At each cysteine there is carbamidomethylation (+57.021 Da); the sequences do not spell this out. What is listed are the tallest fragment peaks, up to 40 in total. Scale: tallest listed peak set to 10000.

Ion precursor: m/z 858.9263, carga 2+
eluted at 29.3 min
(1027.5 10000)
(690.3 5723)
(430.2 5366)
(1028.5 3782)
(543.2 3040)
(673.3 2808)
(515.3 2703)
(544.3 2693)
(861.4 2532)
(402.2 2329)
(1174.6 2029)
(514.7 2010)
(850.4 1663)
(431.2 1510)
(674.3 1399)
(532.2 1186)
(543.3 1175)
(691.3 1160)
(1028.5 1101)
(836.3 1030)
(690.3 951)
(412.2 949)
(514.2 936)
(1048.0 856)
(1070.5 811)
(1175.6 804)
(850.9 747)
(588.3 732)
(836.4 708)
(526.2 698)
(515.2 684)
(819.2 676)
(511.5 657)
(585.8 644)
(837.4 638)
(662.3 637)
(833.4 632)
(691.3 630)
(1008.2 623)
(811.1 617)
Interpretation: DSNLLFPPEASEK[GG]R, good, 90%
PTMs: a diglycine remnant of ubiquitin on K13
Precursor mass error: -5.7 ppm
Cleavages seen: 4 of 13
Order taken from the database: D1-L4, E9-R14
Fragment matches: 402.2 -> a4 | 412.2 -> b4-18 | 430.2 -> b4 | 431.2 -> b4 isotope | 514.7 -> y8^2 | 515.3 -> a5 | 526.2 -> b5-17 | 543.2 -> b5 | 588.3 -> y9^2 | 662.3 -> a6 | 673.3 -> b6-17 | 674.3 -> b6-17 isotope | 690.3 -> b6 | 833.4 -> y6 | 1027.5 -> y8 | 1028.5 -> y8 isotope | 1174.6 -> y9 | 1175.6 -> y9 isotope

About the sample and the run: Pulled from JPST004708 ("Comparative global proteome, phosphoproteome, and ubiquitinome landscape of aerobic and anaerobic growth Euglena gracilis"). This one is from Euglena gracilis. The sample: strain: NIES-48; material: cells; treatment: aerobic; medium: nitrogen-free modified Cramer-Myers medium pH 3.5; extract: K-epsilon-GG ubiquitin remnant peptide enrichment; method: timsTOF HT, 60 min gradient, DDA. Proteins were cut into peptides with trypsin. MS2 resolution: low (0.5 m/z tolerance).